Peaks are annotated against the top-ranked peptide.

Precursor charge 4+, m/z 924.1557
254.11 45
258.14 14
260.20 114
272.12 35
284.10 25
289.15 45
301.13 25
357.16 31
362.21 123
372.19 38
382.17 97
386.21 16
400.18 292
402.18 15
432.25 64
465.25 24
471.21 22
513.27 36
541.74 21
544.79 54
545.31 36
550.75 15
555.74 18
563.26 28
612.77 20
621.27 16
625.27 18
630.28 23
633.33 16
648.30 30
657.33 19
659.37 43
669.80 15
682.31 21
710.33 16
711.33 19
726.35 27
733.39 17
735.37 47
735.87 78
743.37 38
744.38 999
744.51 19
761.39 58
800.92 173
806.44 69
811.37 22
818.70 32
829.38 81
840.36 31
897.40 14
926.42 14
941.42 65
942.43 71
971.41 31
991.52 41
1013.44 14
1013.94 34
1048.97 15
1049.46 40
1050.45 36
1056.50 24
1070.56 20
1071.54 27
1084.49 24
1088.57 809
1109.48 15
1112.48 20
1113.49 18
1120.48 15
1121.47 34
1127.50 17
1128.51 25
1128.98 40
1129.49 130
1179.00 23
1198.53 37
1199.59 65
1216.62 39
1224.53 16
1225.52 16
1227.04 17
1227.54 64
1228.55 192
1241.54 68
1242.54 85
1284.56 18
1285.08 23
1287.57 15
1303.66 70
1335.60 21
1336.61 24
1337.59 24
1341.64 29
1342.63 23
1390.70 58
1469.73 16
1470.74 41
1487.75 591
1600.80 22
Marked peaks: [(563.26, "y_4"), (710.33, "y_5 +F"), (811.37, "y_6 +T"), (971.41, "y_7 +C[Carbamidomethyl]"), (1084.49, "y_8 +I"), (1198.53, "y_9 +N"), (1335.60, "y_10 +H"), (1013.44, "y_16(2+)"), (1048.97, "y_17(2+) +A"), (1128.98, "y_18(2+) +C[Carbamidomethyl]"), (1227.04, "y_20(2+) +PV"), (465.25, "b_4"), (625.27, "b_5 +C[Carbamidomethyl]"), (840.36, "b_7 +TN"), (941.42, "b_8 +T"), (471.21, "b_8(2+)"), (1127.50, "b_9 +W"), (1241.54, "b_10 +N"), (621.27, "b_10(2+)"), (669.80, "b_11(2+) +P"), (258.14, "y_2-NH3"), (386.21, "y_3-NH3"), (1120.48, "y_18-NH3(2+)"), (1109.48, "b_9-H2O"), (555.74, "b_9-NH3(2+)"), (1224.53, "b_10-NH3"), (612.77, "b_10-NH3(2+)"), (942.43, "b_8 isotope"), (1013.94, "y_16(2+) isotope"), (1242.54, "b_10 isotope"), (1336.61, "y_10 isotope")]
Proposed peptide: DVLHC[Carbamidomethyl]TNTWNPVC[Carbamidomethyl]ATD[Dehydrated]DITYHNIC[Carbamidomethyl]TFC[Carbamidomethyl]QQK
Certainty: 10%
Competing matches: DVLHC[Carbamidomethyl]TNTWNPVC[Carbamidomethyl]ATDD[Dehydrated]ITYHNIC[Carbamidomethyl]TFC[Carbamidomethyl]QQK 10%; DVLHC[Carbamidomethyl]TNTWNPVC[Carbamidomethyl]ATDDIT[Dehydrated]YHNIC[Carbamidomethyl]TFC[Carbamidomethyl]QQK 10%; DVLHC[Carbamidomethyl]TNTWNPVC[Carbamidomethyl]AT[Dehydrated]DDITYHNIC[Carbamidomethyl]TFC[Carbamidomethyl]QQK 10%

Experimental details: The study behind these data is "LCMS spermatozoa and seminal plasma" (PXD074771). Species: Equus caballus. Sample conditions: material: spermatozoa (semen pellet). The peptides result from digestion with trypsin. The measurements used Q Exactive HF as the mass spectrometer and HCD for fragmentation.